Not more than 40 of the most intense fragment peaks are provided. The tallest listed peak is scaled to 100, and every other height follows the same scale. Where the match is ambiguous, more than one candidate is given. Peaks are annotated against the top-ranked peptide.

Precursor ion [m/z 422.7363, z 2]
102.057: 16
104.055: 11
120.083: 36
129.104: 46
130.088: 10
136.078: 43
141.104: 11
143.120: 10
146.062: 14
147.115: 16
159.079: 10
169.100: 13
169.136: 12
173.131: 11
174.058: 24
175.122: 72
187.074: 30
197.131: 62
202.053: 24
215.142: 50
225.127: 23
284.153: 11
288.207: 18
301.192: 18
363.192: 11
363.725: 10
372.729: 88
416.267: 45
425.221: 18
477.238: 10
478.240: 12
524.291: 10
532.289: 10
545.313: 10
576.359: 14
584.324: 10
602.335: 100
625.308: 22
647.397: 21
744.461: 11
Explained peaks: y1 = 175.122, y2 = 288.207, y3 = 416.267, y4 = 545.313, y5 = 602.335, y5-H2O = 584.324, b2-H2O = 225.127, a1 = 102.057, a2 = 215.142
Match: ELGEQIR
How sure: 0.99
Lower-ranked matches: none close
Modified residues: none; Calculated monoisotopic mass: 843.4450 Da; Cleavages seen: 5 of 6; Residues the ladder does not order: E1-L2

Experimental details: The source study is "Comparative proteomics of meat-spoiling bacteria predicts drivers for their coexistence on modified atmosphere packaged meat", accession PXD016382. Sample details: material: bacterial cells; medium: meat simulation medium; time: exponential growth phase. The protein sample was treated with trypsin for digestion. MS/MS on Q Exactive HF-X, fragmentation by HCD.